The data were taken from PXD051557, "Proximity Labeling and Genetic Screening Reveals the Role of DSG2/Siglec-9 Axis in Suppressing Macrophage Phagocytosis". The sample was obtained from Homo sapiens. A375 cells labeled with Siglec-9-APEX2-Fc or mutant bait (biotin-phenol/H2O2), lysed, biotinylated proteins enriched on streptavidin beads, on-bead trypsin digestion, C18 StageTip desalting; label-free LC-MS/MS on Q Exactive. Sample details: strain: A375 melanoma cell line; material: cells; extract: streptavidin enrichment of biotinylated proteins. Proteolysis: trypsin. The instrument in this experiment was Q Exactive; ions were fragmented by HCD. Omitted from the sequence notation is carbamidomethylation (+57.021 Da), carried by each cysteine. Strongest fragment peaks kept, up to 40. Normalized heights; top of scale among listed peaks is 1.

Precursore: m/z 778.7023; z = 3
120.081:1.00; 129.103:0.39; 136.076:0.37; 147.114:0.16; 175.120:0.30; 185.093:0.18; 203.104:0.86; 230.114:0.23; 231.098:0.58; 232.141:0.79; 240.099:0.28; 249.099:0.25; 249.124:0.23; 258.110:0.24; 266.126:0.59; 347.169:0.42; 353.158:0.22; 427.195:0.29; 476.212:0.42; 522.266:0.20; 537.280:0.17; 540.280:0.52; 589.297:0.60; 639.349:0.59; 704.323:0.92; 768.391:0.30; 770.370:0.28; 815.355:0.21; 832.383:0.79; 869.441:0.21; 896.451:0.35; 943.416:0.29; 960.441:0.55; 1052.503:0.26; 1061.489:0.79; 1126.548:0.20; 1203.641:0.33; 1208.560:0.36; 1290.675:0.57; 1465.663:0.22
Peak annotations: 120.081: imm F, 704.323: y(6), 203.104: a(2), 232.141: y(2), 832.383: y(7), 1061.489: y(9), 589.297: y(5), 231.098: b(2), 960.441: y(8), 540.280: internal PGGSQL, 347.169: y(3), 476.212: y(4), 1208.560: y(10), 175.120: y(1), 427.195: internal PGGSQ, 943.416: y(8)-17, 770.370: b(8), 240.099: internal EQ-18, 1052.503: y(19)^2, 258.110: internal EQ, 230.114: internal TQ, 249.124: internal FT, 1465.663: y(12), 815.355: y(7)-17, 869.441: b(9), 1126.548: b(11)
Putative peptide: TEPGGSQLVEQFTQQDLEDGR [high, 99%]
Modified residues: none; Calculated monoisotopic mass: 2333.0771 Da; Mass error: +3.4 ppm; Order not shown by the fragments: T1-E2, P3-L8, E10-Q11